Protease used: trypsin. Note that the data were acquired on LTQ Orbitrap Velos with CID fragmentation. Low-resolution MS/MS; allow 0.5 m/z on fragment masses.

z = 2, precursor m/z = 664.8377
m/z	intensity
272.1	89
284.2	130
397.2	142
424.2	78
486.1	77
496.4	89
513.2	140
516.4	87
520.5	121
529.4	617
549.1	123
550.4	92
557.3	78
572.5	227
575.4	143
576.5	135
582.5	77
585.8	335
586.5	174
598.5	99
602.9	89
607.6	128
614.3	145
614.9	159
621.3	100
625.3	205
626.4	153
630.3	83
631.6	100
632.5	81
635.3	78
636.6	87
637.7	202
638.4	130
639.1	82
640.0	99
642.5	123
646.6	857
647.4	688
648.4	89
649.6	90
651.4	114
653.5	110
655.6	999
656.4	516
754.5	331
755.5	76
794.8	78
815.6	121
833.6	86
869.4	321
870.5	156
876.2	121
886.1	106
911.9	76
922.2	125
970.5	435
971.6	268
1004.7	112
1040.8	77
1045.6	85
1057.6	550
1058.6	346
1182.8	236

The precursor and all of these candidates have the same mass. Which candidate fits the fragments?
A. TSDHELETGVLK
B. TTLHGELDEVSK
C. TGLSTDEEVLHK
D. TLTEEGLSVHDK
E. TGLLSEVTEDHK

Answer: C
Totals of matched b and y ions: 6 for A, 4 for B, 17 for C, 6 for D and 8 for E.

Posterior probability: 99%
Fragment matches:
mz,ion
655.6,precursor-H2O²⁺
529.4,y9²⁺
1057.6,y9
970.5,y8
1058.6,y9 iso1
585.8,y10²⁺
754.5,y6
869.4,y7
971.6,y8 iso1
1182.8,b11
625.3,y5
870.5,y7 iso1
575.4,b6
397.2,y3
284.2,y2
496.4,y4
272.1,b3
1045.6,b10
557.3,b6-H2O
1040.8,y9-NH3
486.1,y8²⁺
755.5,y6 iso1